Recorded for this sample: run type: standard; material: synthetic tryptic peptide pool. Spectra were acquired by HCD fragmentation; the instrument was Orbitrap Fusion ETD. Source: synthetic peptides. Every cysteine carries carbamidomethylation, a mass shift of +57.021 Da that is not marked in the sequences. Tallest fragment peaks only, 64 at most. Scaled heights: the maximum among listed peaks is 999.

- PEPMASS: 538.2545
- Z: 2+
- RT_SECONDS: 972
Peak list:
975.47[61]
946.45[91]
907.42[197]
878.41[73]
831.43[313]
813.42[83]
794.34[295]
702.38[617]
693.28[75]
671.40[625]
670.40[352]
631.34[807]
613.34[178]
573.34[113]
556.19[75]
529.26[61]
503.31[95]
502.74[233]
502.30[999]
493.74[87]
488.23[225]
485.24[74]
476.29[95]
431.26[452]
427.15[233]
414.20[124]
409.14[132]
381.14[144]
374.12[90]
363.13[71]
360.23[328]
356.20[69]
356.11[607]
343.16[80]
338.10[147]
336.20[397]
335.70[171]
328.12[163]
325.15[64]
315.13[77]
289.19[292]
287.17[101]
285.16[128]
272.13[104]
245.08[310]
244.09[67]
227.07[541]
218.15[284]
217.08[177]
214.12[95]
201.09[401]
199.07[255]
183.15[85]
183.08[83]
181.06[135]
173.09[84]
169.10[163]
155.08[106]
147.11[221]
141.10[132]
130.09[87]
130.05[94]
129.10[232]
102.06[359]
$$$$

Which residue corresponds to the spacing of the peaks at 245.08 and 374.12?
For a gap of 129.04, the match is glutamate (E), with residue mass 129.04.

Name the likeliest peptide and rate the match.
{"EDEAEAAAAAK": "99%"}

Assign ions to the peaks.
a1 at 102.06, y1-H2O at 129.10, y1-NH3 at 130.09, y1 at 147.11, int. EA-CO at 173.09, int. EA-H2O at 183.08, int. EA at 201.09, int. AAA at 214.12, a2 at 217.08, y2 at 218.15, b2-H2O at 227.07, b2 at 245.08, int. AEA at 272.13, int. AAAA at 285.16, y3 at 289.19, int. AEAA at 343.16, b3-H2O at 356.11, y4 at 360.23, b3 at 374.12, b4-H2O at 427.15, y5 at 431.26, y6 at 502.30, y6 isotope at 503.31, b5-H2O at 556.19, y7-H2O at 613.34, y7 at 631.34, y8 at 702.38, y9-H2O at 813.42, y9 at 831.43, y10 at 946.45

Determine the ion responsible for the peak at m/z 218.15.
The ion y2 accounts for m/z 218.15: the last 2 residues (AK), charge 1+.